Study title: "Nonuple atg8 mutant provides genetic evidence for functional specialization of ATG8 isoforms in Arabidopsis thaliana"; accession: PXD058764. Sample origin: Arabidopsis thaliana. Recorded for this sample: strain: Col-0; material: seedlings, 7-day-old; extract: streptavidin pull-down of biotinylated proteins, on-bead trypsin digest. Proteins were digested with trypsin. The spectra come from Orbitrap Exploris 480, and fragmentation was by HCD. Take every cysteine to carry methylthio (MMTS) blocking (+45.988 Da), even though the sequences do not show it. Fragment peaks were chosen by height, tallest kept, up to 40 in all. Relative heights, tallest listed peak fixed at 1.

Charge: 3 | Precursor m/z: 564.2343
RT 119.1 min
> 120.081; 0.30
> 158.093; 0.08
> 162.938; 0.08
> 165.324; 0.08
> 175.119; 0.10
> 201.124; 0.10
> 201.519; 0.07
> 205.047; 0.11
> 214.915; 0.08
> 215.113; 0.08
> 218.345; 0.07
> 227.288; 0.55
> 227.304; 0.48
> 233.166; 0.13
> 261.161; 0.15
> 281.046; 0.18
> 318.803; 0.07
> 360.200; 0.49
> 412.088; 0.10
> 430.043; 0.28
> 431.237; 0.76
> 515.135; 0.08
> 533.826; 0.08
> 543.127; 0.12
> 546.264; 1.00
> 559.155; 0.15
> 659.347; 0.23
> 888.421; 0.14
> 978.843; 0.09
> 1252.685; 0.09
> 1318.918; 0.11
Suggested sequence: MCCLFINDLDAGAGR
Confidence: firm, 99%
Mods: only the fixed ones; Monoisotopic mass: 1689.6805 Da; Explained intensity: 68%; Bonds covered: 9 of 14; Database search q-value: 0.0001; Neutral mass: 1689.681 Da
Fragment ions: [(175.119, "y1"), (360.200, "y4"), (431.237, "y5"), (546.264, "y6"), (659.347, "y7"), (888.421, "y9"), (281.046, "b2"), (430.043, "b3"), (543.127, "b4"), (158.093, "y1-NH3"), (215.113, "y2-NH3"), (515.135, "a4"), (233.166, "internal-LF-CO"), (261.161, "internal-LF"), (412.088, "internal-CCL"), (559.155, "internal-CCLF"), (120.081, "immonium F")]